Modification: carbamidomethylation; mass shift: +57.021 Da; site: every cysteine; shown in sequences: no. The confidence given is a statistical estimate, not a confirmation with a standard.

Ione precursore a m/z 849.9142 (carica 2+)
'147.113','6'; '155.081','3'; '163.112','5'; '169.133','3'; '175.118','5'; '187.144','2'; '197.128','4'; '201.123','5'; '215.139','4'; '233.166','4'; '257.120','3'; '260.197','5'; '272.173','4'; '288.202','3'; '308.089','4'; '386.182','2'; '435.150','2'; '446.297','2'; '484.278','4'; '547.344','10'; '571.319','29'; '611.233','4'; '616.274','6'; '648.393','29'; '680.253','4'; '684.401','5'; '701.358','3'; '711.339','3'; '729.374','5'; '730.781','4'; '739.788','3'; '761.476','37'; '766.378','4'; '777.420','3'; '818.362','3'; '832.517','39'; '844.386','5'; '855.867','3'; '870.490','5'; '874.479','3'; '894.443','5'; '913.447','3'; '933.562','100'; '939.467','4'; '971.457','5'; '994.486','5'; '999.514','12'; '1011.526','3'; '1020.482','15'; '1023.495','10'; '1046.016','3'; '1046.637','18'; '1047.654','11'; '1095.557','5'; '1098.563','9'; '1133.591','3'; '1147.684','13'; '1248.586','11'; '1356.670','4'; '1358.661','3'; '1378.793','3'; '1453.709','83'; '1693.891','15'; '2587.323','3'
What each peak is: 147.113: y1 +K, 260.197: y2 +L, 446.297: y4 +SV, 547.344: y5 +T, 648.393: y6 +T, 761.476: y7 +L, 832.517: y8 +A, 933.562: y9 +T, 1046.637: y10 +L, 1147.684: y11 +T, 1378.793: y14 +GSS, 187.144: internal TL-CO, 197.128: internal TL-H2O, 215.139: internal TL
What it could be:
1. CCGSSTLTALTTSVLK: highly likely, 90%
Modified residues: only the fixed ones; Molecular formula: C69H123N19O26S2; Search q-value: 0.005; Organism: Homo sapiens; Neutral mass: 1697.814 Da

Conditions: Sampled organism(s): Homo sapiens. Conditions of this sample: material: kidney glomeruli (laser-microdissected, FFPE biopsy); clinical group: minimal change disease. Peptides were produced with trypsin as the protease. Instrument: Q Exactive.